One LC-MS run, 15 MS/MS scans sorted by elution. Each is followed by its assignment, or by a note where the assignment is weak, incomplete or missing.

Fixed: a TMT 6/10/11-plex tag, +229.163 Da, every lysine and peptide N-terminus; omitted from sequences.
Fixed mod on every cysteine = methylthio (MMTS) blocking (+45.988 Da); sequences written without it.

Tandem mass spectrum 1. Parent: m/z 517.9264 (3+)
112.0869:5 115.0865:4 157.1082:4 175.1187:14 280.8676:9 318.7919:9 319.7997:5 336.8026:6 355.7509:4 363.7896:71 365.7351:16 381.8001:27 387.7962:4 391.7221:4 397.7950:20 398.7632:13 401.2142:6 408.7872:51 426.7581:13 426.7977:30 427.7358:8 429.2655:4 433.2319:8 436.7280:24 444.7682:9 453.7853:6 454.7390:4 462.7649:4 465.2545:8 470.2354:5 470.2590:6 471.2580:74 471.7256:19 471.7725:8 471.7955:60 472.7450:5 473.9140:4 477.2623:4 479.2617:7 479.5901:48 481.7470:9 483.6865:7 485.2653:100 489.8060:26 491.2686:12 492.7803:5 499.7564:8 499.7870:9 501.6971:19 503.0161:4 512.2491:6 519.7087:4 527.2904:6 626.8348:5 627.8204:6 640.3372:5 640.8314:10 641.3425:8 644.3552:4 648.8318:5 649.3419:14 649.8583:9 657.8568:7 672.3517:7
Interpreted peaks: y1 at 175.1187 | y3 at 401.2142 | b2 at 429.2655 | b4 at 672.3517 | b6^2+ at 492.7803 | y1-H2O at 157.1082 | y4-H3PO4 at 470.2354 | y6-H3PO4^2+ at 391.7221 | b7-H3PO4^2+ at 527.2904 | b9-H3PO4^2+ at 640.3372 | a4 at 644.3552 | p-H3PO4^3+ at 485.2653 | p-NH3^3+ at 512.2491 | Imm-R-NH3 at 112.0869
Call: AQNERRS(ph)PER [firm]
Modified residues: phosphorylation on S7
Formula: C56[13C]4H104N22[15N]O23P
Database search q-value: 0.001
Taxon: Mus musculus

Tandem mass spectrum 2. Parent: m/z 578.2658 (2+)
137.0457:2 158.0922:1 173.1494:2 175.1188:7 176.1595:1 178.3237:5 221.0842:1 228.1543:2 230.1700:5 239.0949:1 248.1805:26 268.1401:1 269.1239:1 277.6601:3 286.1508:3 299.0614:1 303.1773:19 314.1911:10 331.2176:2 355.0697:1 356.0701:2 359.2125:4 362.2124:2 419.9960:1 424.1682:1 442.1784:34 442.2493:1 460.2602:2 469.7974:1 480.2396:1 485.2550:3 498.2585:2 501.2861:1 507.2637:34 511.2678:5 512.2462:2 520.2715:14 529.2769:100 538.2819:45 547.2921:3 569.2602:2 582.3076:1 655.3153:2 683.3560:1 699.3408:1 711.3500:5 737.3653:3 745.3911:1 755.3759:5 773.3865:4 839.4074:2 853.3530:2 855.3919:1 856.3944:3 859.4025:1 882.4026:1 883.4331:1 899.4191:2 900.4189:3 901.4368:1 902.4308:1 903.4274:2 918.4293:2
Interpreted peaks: y1 at 175.1188 | y2 at 303.1773 | y4 at 529.2769 | b1 at 359.2125 | b2 at 460.2602 | b5 at 853.3530 | y1-NH3 at 158.0922 | y2-NH3 at 286.1508 | y4-NH3 at 512.2462 | y6-H3PO4 at 699.3408 | b2-H2O at 442.2493 | b5-H3PO4 at 755.3759 | b6-H3PO4 at 883.4331 | a1 at 331.2176 | p-H2O^2+ at 569.2602 | cleaved tag at 230.1700
Call: ETS(ph)PEQR [firm]
Modified residues: phosphorylation on S3
Formula: C41[13C]4H76N12[15N]O20P
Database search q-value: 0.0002
Taxon: Mus musculus

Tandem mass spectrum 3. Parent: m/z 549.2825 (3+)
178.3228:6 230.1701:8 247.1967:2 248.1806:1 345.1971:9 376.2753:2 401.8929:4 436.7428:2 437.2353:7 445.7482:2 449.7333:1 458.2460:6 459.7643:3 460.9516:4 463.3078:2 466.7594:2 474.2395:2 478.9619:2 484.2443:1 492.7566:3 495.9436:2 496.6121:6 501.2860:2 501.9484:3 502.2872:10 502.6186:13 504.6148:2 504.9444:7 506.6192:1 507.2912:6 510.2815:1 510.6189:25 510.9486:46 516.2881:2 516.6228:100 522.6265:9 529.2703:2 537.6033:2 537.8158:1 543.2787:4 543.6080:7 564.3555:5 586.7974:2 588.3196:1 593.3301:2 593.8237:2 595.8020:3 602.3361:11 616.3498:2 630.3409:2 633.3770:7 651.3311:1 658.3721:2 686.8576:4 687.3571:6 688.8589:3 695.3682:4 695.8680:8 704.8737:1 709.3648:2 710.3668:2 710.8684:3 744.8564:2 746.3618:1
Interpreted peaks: y1 at 376.2753 | y2 at 463.3078 | y3 at 564.3555 | y7^2+ at 586.7974 | b1 at 345.1971 | b2 at 474.2395 | b3 at 630.3409 | b5^2+ at 458.2460 | y4-H3PO4 at 633.3770 | y6-H3PO4^2+ at 459.7643 | y7-H3PO4^2+ at 537.8158 | b5-NH3^2+ at 449.7333 | b6-H3PO4^2+ at 492.7566 | p-H3PO4^3+ at 516.6228 | p-H2O^3+ at 543.2787 | p-NH3^3+ at 543.6080 | cleaved tag at 230.1701
Call: DERERS(ph)TSK [firm]
Modified residues: phosphorylation on S6
Formula: C58[13C]8H115N18[15N]2O26P
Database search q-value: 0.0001
Taxon: Mus musculus

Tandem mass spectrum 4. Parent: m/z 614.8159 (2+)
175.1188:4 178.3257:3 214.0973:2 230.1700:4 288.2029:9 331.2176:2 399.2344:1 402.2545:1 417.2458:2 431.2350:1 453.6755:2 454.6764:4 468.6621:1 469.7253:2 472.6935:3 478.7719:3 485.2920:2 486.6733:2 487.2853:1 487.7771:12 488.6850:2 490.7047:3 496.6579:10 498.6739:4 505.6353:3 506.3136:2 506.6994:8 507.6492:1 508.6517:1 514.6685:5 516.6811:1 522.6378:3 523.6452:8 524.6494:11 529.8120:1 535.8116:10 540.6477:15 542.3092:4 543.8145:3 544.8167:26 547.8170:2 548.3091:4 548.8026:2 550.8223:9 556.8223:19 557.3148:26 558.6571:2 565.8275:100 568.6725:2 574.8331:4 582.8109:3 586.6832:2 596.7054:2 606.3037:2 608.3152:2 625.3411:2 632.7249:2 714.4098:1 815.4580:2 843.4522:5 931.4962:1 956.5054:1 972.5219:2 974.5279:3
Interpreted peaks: y1 at 175.1188 | y2 at 288.2029 | y3 at 417.2458 | b1 at 331.2176 | b2 at 402.2545 | y3-H2O at 399.2344 | b5-H3PO4 at 714.4098 | b6-H3PO4 at 843.4522 | b7-H3PO4^2+ at 478.7719 | p-H3PO4^2+ at 565.8275 | p-NH3^2+ at 606.3037 | cleaved tag at 230.1700
Call: TAS(ph)SREIR [tentative]; else TASS(ph)REIR [tentative]
These differ only in where the modification sits.
Taxon: Mus musculus

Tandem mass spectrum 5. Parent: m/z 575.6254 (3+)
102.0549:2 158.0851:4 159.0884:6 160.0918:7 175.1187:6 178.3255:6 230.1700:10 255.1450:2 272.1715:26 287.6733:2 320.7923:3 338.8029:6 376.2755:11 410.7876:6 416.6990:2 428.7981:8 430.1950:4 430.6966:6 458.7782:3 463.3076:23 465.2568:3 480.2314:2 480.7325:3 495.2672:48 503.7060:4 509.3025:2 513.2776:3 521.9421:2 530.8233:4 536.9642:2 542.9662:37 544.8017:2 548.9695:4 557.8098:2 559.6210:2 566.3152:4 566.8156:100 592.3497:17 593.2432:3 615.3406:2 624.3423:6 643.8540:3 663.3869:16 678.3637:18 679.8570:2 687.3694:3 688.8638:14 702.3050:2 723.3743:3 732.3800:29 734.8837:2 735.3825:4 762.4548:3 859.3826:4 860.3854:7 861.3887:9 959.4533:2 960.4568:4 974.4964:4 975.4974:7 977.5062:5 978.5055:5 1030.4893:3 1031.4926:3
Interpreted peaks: y1 at 175.1187 | y2 at 272.1715 | y5 at 593.2432 | b4^2+ at 458.7782 | b5^2+ at 509.3025 | b6^2+ at 566.8156 | b7^2+ at 615.3406 | b8^2+ at 643.8540 | y2-NH3 at 255.1450 | y5-H3PO4 at 495.2672 | b6-H2O^2+ at 557.8098 | b9-H3PO4^2+ at 678.3637 | p-H3PO4^3+ at 542.9662 | Imm-E at 102.0549 | cleaved tag at 230.1700
Call: EAKETDPGS(ph)PR [firm]
Modified residues: phosphorylation on S9
Formula: C64[13C]8H120N17[15N]2O27P
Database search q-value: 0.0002
Taxon: Mus musculus

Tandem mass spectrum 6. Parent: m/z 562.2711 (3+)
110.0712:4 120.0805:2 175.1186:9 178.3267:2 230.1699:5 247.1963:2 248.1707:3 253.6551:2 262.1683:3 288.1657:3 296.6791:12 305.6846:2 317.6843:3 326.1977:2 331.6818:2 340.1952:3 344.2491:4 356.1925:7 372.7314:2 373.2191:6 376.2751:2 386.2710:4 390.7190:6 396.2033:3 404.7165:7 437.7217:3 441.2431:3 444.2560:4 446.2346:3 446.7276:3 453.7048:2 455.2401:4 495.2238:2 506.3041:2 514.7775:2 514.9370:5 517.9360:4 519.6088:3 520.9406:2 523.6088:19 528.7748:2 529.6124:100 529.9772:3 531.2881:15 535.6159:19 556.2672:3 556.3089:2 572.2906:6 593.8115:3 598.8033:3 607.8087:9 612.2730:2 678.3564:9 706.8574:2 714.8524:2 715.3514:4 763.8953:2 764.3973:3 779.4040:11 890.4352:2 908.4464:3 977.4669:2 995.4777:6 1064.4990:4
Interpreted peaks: y1 at 175.1186 | y3 at 373.2191 | y4 at 444.2560 | y5 at 531.2881 | y6 at 678.3564 | y7 at 779.4040 | y8 at 908.4464 | y9 at 995.4777 | b1 at 386.2710 | b2^2+ at 262.1683 | b5^2+ at 453.7048 | y3-NH3 at 356.1925 | y8-H2O at 890.4352 | y9-H2O at 977.4669 | y10-H3PO4 at 1064.4990 | b2-NH3 at 506.3041 | b2-NH3^2+ at 253.6551 | b3-H3PO4^2+ at 296.6791 | b4-H3PO4^2+ at 340.1952 | b5-H3PO4^2+ at 404.7165 | b6-H3PO4^2+ at 455.2401 | b6-H2O^2+ at 495.2238 | b7-H3PO4^2+ at 528.7748 | b8-H3PO4^2+ at 572.2906 | b8-H2O^2+ at 612.2730 | b9-H3PO4^2+ at 607.8087 | b11-H3PO4^2+ at 706.8574 | p-H3PO4^3+ at 529.6124 | p-H2O^3+ at 556.2672 | Imm-H at 110.0712 | Imm-F at 120.0805 | cleaved tag at 230.1699
Call: RHS(ph)SETFSAPTR [fair]; else RHSS(ph)ETFSAPTR [speculative]
These differ only in where the modification sits.
Taxon: Mus musculus

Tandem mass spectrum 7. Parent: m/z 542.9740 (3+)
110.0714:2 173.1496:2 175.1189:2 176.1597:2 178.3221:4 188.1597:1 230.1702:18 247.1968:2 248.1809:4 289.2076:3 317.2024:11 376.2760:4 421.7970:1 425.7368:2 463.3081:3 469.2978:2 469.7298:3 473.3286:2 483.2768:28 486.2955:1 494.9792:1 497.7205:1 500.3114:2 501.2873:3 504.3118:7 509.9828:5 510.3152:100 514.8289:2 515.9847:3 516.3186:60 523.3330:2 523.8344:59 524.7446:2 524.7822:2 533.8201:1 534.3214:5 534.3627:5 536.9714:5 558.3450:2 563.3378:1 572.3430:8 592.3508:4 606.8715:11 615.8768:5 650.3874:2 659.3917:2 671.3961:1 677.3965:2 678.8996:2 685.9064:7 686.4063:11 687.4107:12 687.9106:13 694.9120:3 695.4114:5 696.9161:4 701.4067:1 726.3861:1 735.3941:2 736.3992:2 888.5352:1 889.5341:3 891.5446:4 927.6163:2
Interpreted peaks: y1 at 376.2760 | y2 at 463.3081 | y3 at 592.3508 | y5^2+ at 523.8344 | b1 at 317.2024 | y5-H2O^2+ at 514.8289 | y6-H3PO4^2+ at 558.3450 | y7-H3PO4^2+ at 606.8715 | b3-H3PO4 at 483.2768 | b5-H3PO4^2+ at 469.2978 | b6-H3PO4^2+ at 533.8201 | a1 at 289.2076 | p-H3PO4^3+ at 510.3152 | p-H2O^3+ at 536.9714 | internal PKES at 671.3961 | cleaved tag at 230.1702
Call: SPS(ph)PKESK [firm]
Modified residues: phosphorylation on S3
Formula: C60[13C]12H123N13[15N]3O23P
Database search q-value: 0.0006
Taxon: Mus musculus

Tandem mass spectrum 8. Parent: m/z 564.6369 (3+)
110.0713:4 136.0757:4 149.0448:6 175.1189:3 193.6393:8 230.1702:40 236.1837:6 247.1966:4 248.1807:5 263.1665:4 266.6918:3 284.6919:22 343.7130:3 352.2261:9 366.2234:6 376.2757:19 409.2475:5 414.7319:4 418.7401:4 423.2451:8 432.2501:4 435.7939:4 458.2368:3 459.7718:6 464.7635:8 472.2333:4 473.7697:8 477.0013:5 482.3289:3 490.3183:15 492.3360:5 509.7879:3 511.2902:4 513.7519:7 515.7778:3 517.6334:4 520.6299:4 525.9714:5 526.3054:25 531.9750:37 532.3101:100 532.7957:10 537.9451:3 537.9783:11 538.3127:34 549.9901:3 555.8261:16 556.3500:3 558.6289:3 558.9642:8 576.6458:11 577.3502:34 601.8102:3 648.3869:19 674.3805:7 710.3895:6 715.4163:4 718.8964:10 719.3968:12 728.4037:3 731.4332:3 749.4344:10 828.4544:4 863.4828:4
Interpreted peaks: y1 at 376.2757 | y2 at 490.3183 | y3 at 577.3502 | y4 at 648.3869 | y5 at 749.4344 | y6 at 863.4828 | b1^2+ at 193.6393 | b5^2+ at 472.2333 | b2-NH3 at 482.3289 | b3-H3PO4^2+ at 284.6919 | b4-H3PO4 at 731.4332 | b4-H3PO4^2+ at 366.2234 | b5-H3PO4^2+ at 423.2451 | b6-H3PO4^2+ at 473.7697 | b6-H2O^2+ at 513.7519 | p-H3PO4^3+ at 531.9750 | p-H2O^3+ at 558.6289 | p-NH3^3+ at 558.9642 | Imm-Y at 136.0757 | cleaved tag at 230.1702
Call: RLS(ph)YNTASNK [firm]
Modified residues: phosphorylation on S3
Formula: C64[13C]8H121N18[15N]2O24P
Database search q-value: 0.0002
Taxon: Mus musculus

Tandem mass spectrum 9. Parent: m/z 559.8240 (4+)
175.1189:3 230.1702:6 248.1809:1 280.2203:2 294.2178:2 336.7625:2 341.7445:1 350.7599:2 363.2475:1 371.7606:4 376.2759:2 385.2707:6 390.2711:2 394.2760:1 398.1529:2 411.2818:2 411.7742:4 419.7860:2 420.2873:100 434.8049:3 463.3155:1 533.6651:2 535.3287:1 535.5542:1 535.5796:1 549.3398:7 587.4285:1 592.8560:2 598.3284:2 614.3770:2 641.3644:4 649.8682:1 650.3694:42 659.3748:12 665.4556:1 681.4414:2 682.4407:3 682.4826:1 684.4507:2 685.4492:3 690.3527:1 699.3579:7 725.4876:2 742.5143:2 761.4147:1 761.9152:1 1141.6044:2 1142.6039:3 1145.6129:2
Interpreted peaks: y1 at 175.1189 | y4 at 742.5143 | y4^2+ at 371.7606 | y5^2+ at 420.2873 | b1 at 587.4285 | b1^2+ at 294.2178 | b2^2+ at 350.7599 | b7^2+ at 598.3284 | b9^2+ at 699.3579 | y4-NH3 at 725.4876 | y4-NH3^2+ at 363.2475 | y5-NH3^2+ at 411.7742 | b3-H3PO4^2+ at 385.2707 | b4-H3PO4^2+ at 434.8049 | b5-H3PO4^2+ at 463.3155 | b7-H3PO4^2+ at 549.3398 | b8-H3PO4^2+ at 592.8560 | b9-H3PO4^2+ at 650.3694 | b9-H2O^2+ at 690.3527 | p-H3PO4^4+ at 535.3287 | internal PPLK at 665.4556 | cleaved tag at 230.1702 | p-H3PO4^4+ 13C at 535.5796
Call: KLS(ph)VGGDSDPPLKR [firm]
Modified residues: phosphorylation on S3
Formula: C87[13C]12H170N22[15N]3O30P
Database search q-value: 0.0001
Taxon: Mus musculus

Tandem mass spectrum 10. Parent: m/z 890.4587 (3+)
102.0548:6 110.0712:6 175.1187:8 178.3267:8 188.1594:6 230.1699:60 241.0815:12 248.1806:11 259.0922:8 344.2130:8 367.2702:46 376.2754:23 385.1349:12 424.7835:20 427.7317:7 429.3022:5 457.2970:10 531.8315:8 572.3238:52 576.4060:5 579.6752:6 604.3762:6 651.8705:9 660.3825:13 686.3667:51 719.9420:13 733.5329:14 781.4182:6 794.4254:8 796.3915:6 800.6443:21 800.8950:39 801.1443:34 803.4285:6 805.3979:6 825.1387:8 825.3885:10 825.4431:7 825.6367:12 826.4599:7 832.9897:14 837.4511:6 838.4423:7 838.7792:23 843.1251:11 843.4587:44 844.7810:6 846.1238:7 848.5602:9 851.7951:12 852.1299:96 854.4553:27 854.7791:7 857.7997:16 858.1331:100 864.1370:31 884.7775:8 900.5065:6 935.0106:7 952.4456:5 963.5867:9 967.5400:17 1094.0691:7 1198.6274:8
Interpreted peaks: y1 at 376.2754 | y2 at 733.5329 | y2^2+ at 367.2702 | y3 at 848.5602 | y3^2+ at 424.7835 | y4 at 963.5867 | y5^2+ at 531.8315 | y7^2+ at 660.3825 | b2 at 344.2130 | b3 at 457.2970 | b4 at 572.3238 | b5 at 686.3667 | b7 at 854.4553 | b8 at 967.5400 | y7-NH3^2+ at 651.8705 | a3 at 429.3022 | a7 at 826.4599 | p-H3PO4^3+ at 857.7997 | p-NH3^3+ at 884.7775 | Imm-E at 102.0548 | cleaved tag at 230.1699
Call: GGIDNPAITS(ph)DQEVDDKK [fair]; else GGIDNPAIT(ph)SDQEVDDKK [speculative]
These differ only in where the modification sits.
Taxon: Mus musculus

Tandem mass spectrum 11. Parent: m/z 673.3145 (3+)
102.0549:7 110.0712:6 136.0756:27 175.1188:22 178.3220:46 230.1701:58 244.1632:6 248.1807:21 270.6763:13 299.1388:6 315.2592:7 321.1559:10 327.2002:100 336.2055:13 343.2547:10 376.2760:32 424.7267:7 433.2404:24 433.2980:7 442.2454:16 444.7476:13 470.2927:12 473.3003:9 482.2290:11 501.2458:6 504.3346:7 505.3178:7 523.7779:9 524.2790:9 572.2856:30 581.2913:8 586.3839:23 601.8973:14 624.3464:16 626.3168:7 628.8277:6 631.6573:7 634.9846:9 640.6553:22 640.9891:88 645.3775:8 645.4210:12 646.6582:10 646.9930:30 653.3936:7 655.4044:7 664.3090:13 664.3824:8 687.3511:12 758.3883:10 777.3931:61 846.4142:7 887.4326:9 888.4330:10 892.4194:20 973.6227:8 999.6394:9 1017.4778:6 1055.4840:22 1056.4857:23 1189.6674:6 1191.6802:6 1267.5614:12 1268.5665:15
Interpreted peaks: y1 at 175.1188 | y3 at 501.2458 | y4 at 664.3090 | y5 at 777.3931 | y6 at 892.4194 | y7 at 1055.4840 | y9 at 1267.5614 | b2^2+ at 244.1632 | b6^2+ at 482.2290 | y2-NH3 at 321.1559 | b2-NH3 at 470.2927 | b4-H3PO4 at 653.3936 | b4-H3PO4^2+ at 327.2002 | b6-H3PO4^2+ at 433.2404 | b8-H3PO4^2+ at 572.2856 | b9-H3PO4^2+ at 628.8277 | p-H3PO4^3+ at 640.6553 | Imm-Y at 136.0756 | cleaved tag at 230.1701 | y7 13C at 1056.4857 | y9 13C at 1268.5665
Call: RTPS(ph)PDYDLYYYR [firm]
Modified residues: phosphorylation on S4
Formula: C87[13C]4H130N20[15N]O29P
Taxon: Mus musculus

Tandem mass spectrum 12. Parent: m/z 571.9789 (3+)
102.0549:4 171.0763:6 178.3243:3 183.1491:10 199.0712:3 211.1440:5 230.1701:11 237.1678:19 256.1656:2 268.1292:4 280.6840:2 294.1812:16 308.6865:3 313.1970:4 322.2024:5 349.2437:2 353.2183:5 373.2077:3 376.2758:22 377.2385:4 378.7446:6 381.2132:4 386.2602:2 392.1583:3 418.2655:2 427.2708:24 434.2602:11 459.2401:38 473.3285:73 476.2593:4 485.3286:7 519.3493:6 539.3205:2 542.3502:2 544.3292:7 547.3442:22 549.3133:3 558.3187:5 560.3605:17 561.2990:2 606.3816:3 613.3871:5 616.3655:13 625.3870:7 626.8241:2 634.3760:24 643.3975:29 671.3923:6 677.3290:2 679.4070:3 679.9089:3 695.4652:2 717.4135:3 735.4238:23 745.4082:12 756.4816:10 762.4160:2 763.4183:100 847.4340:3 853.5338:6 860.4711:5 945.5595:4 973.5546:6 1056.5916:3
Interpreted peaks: y1 at 376.2758 | y2 at 473.3285 | y2^2+ at 237.1678 | y3 at 560.3605 | y3^2+ at 280.6840 | y6^2+ at 476.2593 | b1 at 377.2385 | b2 at 434.2602 | b3 at 547.3442 | b4 at 634.3760 | b5 at 763.4183 | b6 at 860.4711 | b7 at 973.5546 | y3-H2O at 542.3502 | y4-H3PO4 at 643.3975 | y4-H3PO4^2+ at 322.2024 | y5-H3PO4 at 756.4816 | y5-H3PO4^2+ at 378.7446 | y6-H3PO4 at 853.5338 | y6-H3PO4^2+ at 427.2708 | b4-H2O at 616.3655 | b5-H2O at 745.4082 | b8-H3PO4 at 1056.5916 | a1 at 349.2437 | a3 at 519.3493 | a4 at 606.3816 | a5 at 735.4238 | a7 at 945.5595 | p-H3PO4^3+ at 539.3205 | internal PL-CO at 183.1491 | internal PL at 211.1440 | internal PLT(ph) at 392.1583 | Imm-E at 102.0549 | cleaved tag at 230.1701
Call: FGISEPLT(ph)SPK [good]
Modified residues: phosphorylation on T8
Formula: C70[13C]8H127N14[15N]2O24P
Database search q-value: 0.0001
Taxon: Mus musculus

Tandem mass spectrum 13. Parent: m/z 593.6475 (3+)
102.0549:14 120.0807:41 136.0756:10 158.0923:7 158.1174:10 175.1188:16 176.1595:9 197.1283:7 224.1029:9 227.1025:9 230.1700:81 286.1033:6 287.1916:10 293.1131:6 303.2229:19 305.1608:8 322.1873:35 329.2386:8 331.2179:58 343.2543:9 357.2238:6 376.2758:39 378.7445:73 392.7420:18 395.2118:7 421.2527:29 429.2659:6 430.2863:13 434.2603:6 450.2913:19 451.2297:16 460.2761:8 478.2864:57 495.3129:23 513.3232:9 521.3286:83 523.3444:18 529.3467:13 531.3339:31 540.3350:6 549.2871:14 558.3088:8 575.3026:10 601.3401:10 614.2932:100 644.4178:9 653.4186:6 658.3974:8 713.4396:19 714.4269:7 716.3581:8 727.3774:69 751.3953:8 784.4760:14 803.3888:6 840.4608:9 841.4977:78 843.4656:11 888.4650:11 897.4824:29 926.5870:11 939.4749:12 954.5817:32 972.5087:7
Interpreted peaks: y1 at 175.1188 | y2 at 322.1873 | y3 at 451.2297 | y4 at 614.2932 | y5 at 727.3774 | y6 at 840.4608 | y7 at 897.4824 | b1 at 329.2386 | b2 at 430.2863 | b3 at 531.3339 | b4 at 644.4178 | b7 at 939.4749 | y1-NH3 at 158.0923 | y2-NH3 at 305.1608 | b3-H2O at 513.3232 | b5-H3PO4 at 713.4396 | b6-H3PO4 at 784.4760 | b7-H3PO4 at 841.4977 | b8-H3PO4 at 954.5817 | internal YE at 293.1131 | Imm-E at 102.0549 | Imm-F at 120.0807 | Imm-Y at 136.0756 | cleaved tag at 230.1700
Call: VTTIS(ph)AGLIYEFR [firm]
Modified residues: phosphorylation on S5
Formula: C76[13C]4H129N17[15N]O25P
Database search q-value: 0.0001
Taxon: Mus musculus

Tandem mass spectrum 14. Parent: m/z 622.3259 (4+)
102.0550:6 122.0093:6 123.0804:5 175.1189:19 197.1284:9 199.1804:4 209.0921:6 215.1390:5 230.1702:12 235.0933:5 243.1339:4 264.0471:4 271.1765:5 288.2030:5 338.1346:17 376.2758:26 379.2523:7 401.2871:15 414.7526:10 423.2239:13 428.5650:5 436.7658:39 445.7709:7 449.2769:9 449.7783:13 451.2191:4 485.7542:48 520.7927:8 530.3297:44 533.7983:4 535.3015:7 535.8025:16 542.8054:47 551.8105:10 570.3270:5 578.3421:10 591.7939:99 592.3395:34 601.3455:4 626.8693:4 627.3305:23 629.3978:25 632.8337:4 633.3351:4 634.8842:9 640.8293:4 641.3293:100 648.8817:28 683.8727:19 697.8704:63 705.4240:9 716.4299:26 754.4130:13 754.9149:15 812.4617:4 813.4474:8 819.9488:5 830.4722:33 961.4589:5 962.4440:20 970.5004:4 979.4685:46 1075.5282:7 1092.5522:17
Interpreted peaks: y1 at 175.1189 | y2 at 288.2030 | y3 at 401.2871 | y4 at 530.3297 | y5 at 629.3978 | y6 at 716.4299 | y7 at 830.4722 | y8 at 979.4685 | y9 at 1092.5522 | b4 at 970.5004 | b4^2+ at 485.7542 | b6^2+ at 591.7939 | b7^2+ at 641.3293 | b8^2+ at 697.8704 | b9^2+ at 754.4130 | y2-NH3 at 271.1765 | y7-H2O at 812.4617 | y7-NH3 at 813.4474 | y8-H2O at 961.4589 | y8-NH3 at 962.4440 | y9-NH3 at 1075.5282 | b3-H3PO4^2+ at 379.2523 | b4-H3PO4^2+ at 436.7658 | b6-H3PO4^2+ at 542.8054 | b7-H3PO4^2+ at 592.3395 | b8-H3PO4^2+ at 648.8817 | b9-H3PO4^2+ at 705.4240 | internal EL-CO at 215.1390 | internal EL at 243.1339 | internal CN at 264.0471 | Imm-E at 102.0550 | cleaved tag at 230.1702 | b9^2+ 13C at 754.9149
Call: KTS(ph)DPDVILCNSVELIR [tentative]; else KT(ph)SDPDVILCNSVELIR [tentative]
These differ only in where the modification sits.
Taxon: Mus musculus

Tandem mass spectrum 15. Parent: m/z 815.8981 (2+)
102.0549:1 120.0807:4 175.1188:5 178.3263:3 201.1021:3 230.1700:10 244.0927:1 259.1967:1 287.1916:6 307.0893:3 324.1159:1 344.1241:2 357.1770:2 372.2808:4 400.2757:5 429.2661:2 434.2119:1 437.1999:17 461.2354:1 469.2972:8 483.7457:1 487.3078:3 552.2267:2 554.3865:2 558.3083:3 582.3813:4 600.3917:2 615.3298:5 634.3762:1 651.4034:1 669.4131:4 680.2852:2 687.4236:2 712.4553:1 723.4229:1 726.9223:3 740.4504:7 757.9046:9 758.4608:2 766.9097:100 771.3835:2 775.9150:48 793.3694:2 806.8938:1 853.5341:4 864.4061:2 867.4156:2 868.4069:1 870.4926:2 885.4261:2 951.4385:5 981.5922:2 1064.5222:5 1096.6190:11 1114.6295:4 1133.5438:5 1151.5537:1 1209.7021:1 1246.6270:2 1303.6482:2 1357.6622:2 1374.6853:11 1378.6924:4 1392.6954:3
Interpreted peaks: y1 at 175.1188 | y2 at 324.1159 | y3 at 437.1999 | y4 at 552.2267 | y5 at 680.2852 | y6 at 793.3694 | y7 at 864.4061 | y8 at 951.4385 | y9 at 1064.5222 | b1 at 287.1916 | b2 at 400.2757 | y2-NH3 at 307.0893 | y10-H3PO4 at 1133.5438 | y11-H3PO4 at 1246.6270 | b3-H3PO4 at 469.2972 | b4-H3PO4 at 582.3813 | b5-H3PO4 at 669.4131 | b6-H3PO4 at 740.4504 | b7-H3PO4 at 853.5341 | b8-H3PO4 at 981.5922 | b9-H3PO4 at 1096.6190 | b10-H3PO4 at 1209.7021 | a1 at 259.1967 | a2 at 372.2808 | p-H3PO4^2+ at 766.9097 | p-H2O^2+ at 806.8938 | internal QD at 244.0927 | internal LQD at 357.1770 | cleaved tag at 230.1700
Call: GLS(ph)LSALQDLCR [good]; else GLSLS(ph)ALQDLCR [speculative]
These differ only in where the modification sits.
Modified residues: phosphorylation on S3
Formula: C62[13C]4H117N17[15N]O23PS2
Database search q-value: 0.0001
Taxon: Mus musculus

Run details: The sample originates from Mus musculus. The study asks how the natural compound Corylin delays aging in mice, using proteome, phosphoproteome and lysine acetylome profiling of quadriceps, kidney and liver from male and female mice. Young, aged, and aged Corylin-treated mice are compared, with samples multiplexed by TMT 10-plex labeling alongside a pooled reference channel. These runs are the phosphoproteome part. The sample: strain: C57BL/6J; material: quadriceps muscle; extract: TiO2 phosphopeptide enrichment (acetyl-lysine flow-through); sex: male; mixed groups: young, aged, aged + Corylin, pooled reference. The proteins underwent trypsin digestion. Spectrometer: Orbitrap Fusion Lumos.